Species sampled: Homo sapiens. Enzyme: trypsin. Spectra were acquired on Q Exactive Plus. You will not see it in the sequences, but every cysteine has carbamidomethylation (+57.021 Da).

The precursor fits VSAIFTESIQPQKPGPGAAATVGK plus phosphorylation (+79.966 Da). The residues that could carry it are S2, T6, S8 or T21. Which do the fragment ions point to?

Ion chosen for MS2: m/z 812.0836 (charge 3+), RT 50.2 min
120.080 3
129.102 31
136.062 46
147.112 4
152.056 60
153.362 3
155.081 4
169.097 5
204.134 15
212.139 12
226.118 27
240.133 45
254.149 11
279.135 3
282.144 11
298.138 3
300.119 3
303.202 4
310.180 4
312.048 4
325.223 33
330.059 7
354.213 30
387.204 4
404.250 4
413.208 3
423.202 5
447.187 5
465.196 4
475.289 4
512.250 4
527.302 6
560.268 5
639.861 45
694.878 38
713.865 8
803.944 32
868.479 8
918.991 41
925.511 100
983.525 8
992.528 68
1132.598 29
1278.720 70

S2 is the site: VS(+79.97)AIFTESIQPQKPGPGAAATVGK. The evidence from y19(2+) at 918.991 and y20(2+) at 992.528 fits S2 and not T6. Agreement with y17(2+) at 803.944, y19(2+) at 918.991 and y20(2+) at 992.528 is found for S2 but not for S8. For y11 at 925.511, y20(2+) at 992.528 and y14 at 1278.720, S2 gives a match and placement on T21 gives none.

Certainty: high
Peak annotations:
y11 925.511
y14 1278.720
y20(2+) 992.528
b3-98 240.133
y14(2+) 639.861
y19(2+) 918.991
y15-18(2+) 694.878
y17(2+) 803.944
y1-18 129.102
internal-PQK 354.213
internal-QP 226.118
y2 204.134
y20-18(2+) 983.525
y12(2+) 527.302
b2-98 169.097
y3 303.202
internal-FTES 465.196
y5 475.289
y4 404.250
internal-PG 155.081
y1 147.112
immonium F 120.080